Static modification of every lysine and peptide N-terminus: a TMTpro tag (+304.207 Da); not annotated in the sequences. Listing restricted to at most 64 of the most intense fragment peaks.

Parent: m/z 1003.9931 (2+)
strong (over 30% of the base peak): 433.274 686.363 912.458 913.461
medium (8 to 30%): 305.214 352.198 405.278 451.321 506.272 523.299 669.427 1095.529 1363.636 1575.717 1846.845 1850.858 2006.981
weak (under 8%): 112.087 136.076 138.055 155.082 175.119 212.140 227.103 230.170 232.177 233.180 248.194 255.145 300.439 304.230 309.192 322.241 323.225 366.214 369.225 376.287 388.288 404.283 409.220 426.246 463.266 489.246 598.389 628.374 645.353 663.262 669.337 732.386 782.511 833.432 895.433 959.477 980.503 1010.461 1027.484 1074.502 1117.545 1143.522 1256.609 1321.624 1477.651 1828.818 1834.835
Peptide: QPDSTFDPEYPGPPR
Assignment confidence: 99%
Mods: only the fixed ones
Elemental formula: C84[13C]7H132N20[15N]2O29
Theoretical neutral mass: 2005.9706 Da
Explained intensity: 53%
Protein match: 1-phosphatidylinositol 4,5-bisphosphate phosphodiesterase delta-3 (PLCD3, Q8N3E9)
Position in protein: 645-659
Neutral mass: 2005.972 Da
Peak assignments: immonium R-NH3 112.087, immonium Y 136.076, internal PG 155.082, y1 175.119, internal PE 227.103, y2-NH3 255.145, cleaved tag 305.214, y3-NH3 352.198, y3 369.225, a1 405.278, y4-NH3 409.220, y4 426.246, b1 433.274, y5-NH3 506.272, y5 523.299, b3 645.353, internal PDSTFD 663.262, y6-NH3 669.337, y6 686.363, b4 732.386, b5 833.432, y8-NH3 895.433, y8 912.458, b6 980.503, y9-NH3 1010.461, y9 1027.484, b7 1095.529, b9 1321.624, y13 1477.651, precursor 2006.981

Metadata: This one is from Homo sapiens. The protease used was trypsin. Instrument used: Q Exactive HF-X. The peak lists were processed by MaxQuant, which moves fragments of known charge to their 1+ m/z.